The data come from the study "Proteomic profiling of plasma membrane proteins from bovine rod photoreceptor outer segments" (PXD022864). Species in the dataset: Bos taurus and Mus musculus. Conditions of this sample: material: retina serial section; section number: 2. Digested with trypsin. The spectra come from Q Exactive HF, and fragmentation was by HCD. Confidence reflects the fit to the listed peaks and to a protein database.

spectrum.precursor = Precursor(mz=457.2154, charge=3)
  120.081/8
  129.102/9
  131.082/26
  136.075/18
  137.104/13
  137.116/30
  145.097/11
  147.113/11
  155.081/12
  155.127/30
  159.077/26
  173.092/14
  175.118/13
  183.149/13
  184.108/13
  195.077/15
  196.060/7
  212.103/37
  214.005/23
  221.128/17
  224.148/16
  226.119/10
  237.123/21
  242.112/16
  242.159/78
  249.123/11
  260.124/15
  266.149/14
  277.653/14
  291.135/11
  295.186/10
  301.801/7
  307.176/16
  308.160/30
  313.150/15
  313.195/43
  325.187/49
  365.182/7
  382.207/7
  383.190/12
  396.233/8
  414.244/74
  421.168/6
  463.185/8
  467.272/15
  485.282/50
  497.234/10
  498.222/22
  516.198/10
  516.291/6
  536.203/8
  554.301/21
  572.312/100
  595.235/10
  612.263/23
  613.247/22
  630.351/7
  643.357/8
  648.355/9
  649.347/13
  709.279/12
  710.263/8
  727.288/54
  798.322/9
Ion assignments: y1 (155.13), y2 (242.16), y3 (313.20), y4 (414.24), y5 (485.28), y6 (572.31), y7 (643.36), b2 (212.10), b3 (325.19), b4 (382.21), b5 (497.23), b6 (612.26), b7 (727.29), b8 (798.32), y1-H2O (137.12), y2-H2O (224.15), y3-H2O (295.19), y4-H2O (396.23), y5-H2O (467.27), y6-H2O (554.30), y6-H2O^2 (277.65), b2-NH3 (195.08), b3-H2O (307.18), b3-NH3 (308.16), b4-NH3 (365.18), b6-NH3 (595.24), b7-H2O (709.28), b7-NH3 (710.26), a2 (184.11), internal AS-CO (131.08), internal AT-CO (145.10), internal AT-H2O (155.08), internal AS (159.08), internal AT (173.09), internal SAT-H2O (242.11), internal SAT (260.12), internal PLGD (383.19), internal PLGDD (498.22), internal PLGDDD (613.25)
Peptide candidates:
  NPLGDDDASATASK[Label:13C(6)15N(2)] - 95%
  PNLGDDDASATASK[Label:13C(6)15N(2)] - 5%
Modifications: a heavy SILAC label on K14
Chemical formula: C48[13C]6H88N14[15N]2O25
Intensity explained: 77%
Backbone bonds with an ion: 12 of 13
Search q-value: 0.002